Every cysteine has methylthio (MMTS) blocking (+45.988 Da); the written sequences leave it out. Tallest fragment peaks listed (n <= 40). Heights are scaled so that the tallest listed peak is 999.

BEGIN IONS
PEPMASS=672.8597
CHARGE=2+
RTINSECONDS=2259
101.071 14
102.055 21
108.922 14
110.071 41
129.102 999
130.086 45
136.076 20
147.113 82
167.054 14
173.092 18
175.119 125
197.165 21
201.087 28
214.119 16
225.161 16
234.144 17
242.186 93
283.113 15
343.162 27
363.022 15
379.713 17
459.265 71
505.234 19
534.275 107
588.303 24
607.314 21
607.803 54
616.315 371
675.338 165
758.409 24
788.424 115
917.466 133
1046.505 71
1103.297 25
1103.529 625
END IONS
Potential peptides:
1) IKGEELSEANVR (confidence 99%)
Calculated mass: 1343.7045 Da
Precursor error: +0.3 ppm
Matched intensity: 56%
Backbone bonds with an ion: 9 of 11
From protein: Dynactin subunit 1 (DCTN1, Q14203)
Protein positions: 961-972
Organism: Homo sapiens
Assignments: 102.055 = imm E, 173.092 = int. EA-28, 175.119 = y1, 201.087 = int. EA, 214.119 = int. NV, 225.161 = b2-17, 242.186 = b2, 459.265 = y4, 588.303 = y5, 607.314 = y11-18^2, 607.803 = y11-17^2, 616.315 = y11^2, 675.338 = y6, 788.424 = y7, 917.466 = y8, 1046.505 = y9, 1103.529 = y10

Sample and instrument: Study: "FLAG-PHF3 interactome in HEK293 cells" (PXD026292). The sample under study is from Homo sapiens. The sample: strain: HEK293T; material: cells (anti-FLAG immunoprecipitate); treatment: empty vector control; time: 48 h after transfection; extract: glycine eluate, trypsin digest. Proteins were cut into peptides with trypsin. The instrument in this experiment was Q Exactive; ions were fragmented by HCD.